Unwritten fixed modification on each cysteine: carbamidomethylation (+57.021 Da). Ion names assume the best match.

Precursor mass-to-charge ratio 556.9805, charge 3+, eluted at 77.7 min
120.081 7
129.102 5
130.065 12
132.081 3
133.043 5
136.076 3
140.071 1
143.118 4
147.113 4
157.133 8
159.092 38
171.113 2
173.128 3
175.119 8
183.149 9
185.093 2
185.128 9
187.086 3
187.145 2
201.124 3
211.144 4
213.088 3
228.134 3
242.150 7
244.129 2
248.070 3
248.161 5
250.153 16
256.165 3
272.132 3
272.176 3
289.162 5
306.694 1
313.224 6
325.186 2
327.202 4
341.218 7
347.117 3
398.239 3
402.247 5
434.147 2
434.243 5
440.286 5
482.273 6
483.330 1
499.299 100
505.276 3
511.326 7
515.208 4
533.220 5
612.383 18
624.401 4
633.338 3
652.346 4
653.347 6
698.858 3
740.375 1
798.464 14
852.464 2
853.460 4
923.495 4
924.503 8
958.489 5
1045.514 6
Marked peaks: 175.119 -> y1, 289.162 -> y2, 402.247 -> y3, 499.299 -> y4, 250.153 -> y4^2, 612.383 -> y5, 306.694 -> y5^2, 798.464 -> y6, 958.489 -> y7, 1045.514 -> y8, 185.128 -> b2, 242.150 -> b3, 341.218 -> b4, 440.286 -> b5, 511.326 -> b6, 624.401 -> b7, 272.132 -> y2-NH3, 482.273 -> y4-NH3, 853.460 -> b9-H2O, 157.133 -> a2, 313.224 -> a4, 483.330 -> a6, 143.118 -> internal-VA-CO, 171.113 -> internal-VA, 173.128 -> internal-LS-CO, 183.149 -> internal-LP-CO, 201.124 -> internal-LS, 211.144 -> internal-LP, 228.134 -> internal-LN, 248.070 -> internal-SC, 256.165 -> internal-GVV, 325.186 -> internal-PLN, 327.202 -> internal-AGVV, 347.117 -> internal-CW, 434.147 -> internal-SCW, 133.043 -> imm C(cam), 159.092 -> imm W
Peptide call: LAGVVALSCWLPLNR [confident]
Chemical formula: C76H125N21O19S | Mass error: +0.9 ppm | Matched intensity: 76% | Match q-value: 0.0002

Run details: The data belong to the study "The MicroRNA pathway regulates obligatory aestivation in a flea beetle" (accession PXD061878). Sample source (organism): Psylliodes chrysocephalus. Conditions of this sample: material: whole body, adult females (pool of 4). Digestion: trypsin. Fragment spectra were generated by HCD and measured on Q Exactive.